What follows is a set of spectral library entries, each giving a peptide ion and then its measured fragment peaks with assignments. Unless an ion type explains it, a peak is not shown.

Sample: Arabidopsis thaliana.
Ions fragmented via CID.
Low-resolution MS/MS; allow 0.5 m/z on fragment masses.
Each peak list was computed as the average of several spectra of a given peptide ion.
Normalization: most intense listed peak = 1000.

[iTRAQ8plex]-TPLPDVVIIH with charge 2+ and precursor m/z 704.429
	269.20=182 [y2]
	382.23=106 [y3]
	406.28=312 [b1]
	481.38=68 [y4]
	580.45=253 [y5]
	581.44=76 [y5 M+1]
	588.38=82 [a3]
	598.50=98 [b3-H2O]
	616.36=257 [b3]
	792.51=183 [y7]
	793.54=77 [y7 M+1]
	810.42=133 [b5-H2O]
	828.61=346 [b5]
	829.66=145 [b5 M+1]
	927.55=287 [b6]
	928.58=107 [b6 M+1]
	1002.58=1000 [y9]
	1003.61=364 [y9 M+1]
	1008.58=103 [b7-H2O]
	1026.70=567 [b7]
	1027.69=167 [b7 M+1]
	1121.73=194 [b8-H2O]
	1122.73=95 [b8-H2O M+1]
	1139.65=641 [b8]
	1140.75=303 [b8 M+1]
	1234.80=227 [b9-H2O]
	1235.70=161 [b9-H2O M+1]
	1252.87=685 [b9]
	1253.85=432 [b9 M+1]
Confidence: 0.99

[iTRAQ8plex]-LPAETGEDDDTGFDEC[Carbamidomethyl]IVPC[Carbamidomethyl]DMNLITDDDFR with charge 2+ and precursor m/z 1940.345
	715.45=22 [b4]
	768.33=42 [y6]
	816.51=22 [b5]
	912.49=20 [y15++]
	1002.65=40 [b7]
	1003.46=11 [b7 M+1]
	1108.70=27 [y9]
	1109.81=19 [y9 M+1]
	1117.62=141 [b8]
	1118.76=54 [b8 M+1]
	1232.52=205 [b9]
	1233.63=79 [b9 M+1]
	1239.63=373 [y10]
	1240.62=197 [y10 M+1]
	1347.52=280 [b10]
	1348.66=160 [b10 M+1]
	1354.81=21 [y11]
	1355.63=17 [y11 M+1]
	1514.81=20 [y12]
	1593.67=55 [y13-H2O]
	1611.76=1000 [y13]
	1612.76=686 [y13 M+1]
	1710.79=128 [y14]
	1711.85=76 [y14 M+1]
	1732.13=161 [y30++]
	1749.74=35 [b14-H2O]
	1750.88=22 [b14-H2O M+1]
	1767.74=386 [b14]
	1768.88=261 [b14 M+1]
	1896.96=53 [b15]
	1898.07=59 [b15 M+1]
Confidence: 0.99

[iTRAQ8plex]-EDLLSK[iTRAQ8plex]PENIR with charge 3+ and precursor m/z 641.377
	402.30=182 [y3]
	434.34=191 [b1]
	530.83=225 [y6++]
	549.42=943 [b2]
	550.43=225 [b2 M+1]
	574.60=413 [y7++]
	628.43=876 [y5]
	629.45=346 [y5 M+1]
	662.40=314 [b3]
	663.44=161 [b3 M+1]
	687.43=1000 [y9++]
	745.15=470 [y10++]
	761.18=233 [b8++]
	775.47=296 [b4]
	776.52=121 [b4 M+1]
	844.57=132 [b5-H2O]
	1147.64=107 [y7]
Confidence: 0.99

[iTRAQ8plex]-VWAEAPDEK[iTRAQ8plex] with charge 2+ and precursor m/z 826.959
	404.29=551 [b1]
	580.50=715 [y2]
	661.46=400 [b3]
	695.46=91 [y3]
	790.57=715 [b4]
	792.56=683 [y4]
	793.47=256 [y4 M+1]
	863.59=557 [y5]
	864.57=193 [y5 M+1]
	992.58=198 [y6]
	1073.64=532 [b7]
	1184.68=239 [b8-H2O]
	1202.63=342 [b8]
	1203.69=137 [b8 M+1]
	1249.77=1000 [y8]
	1250.73=435 [y8 M+1]
Confidence: 0.99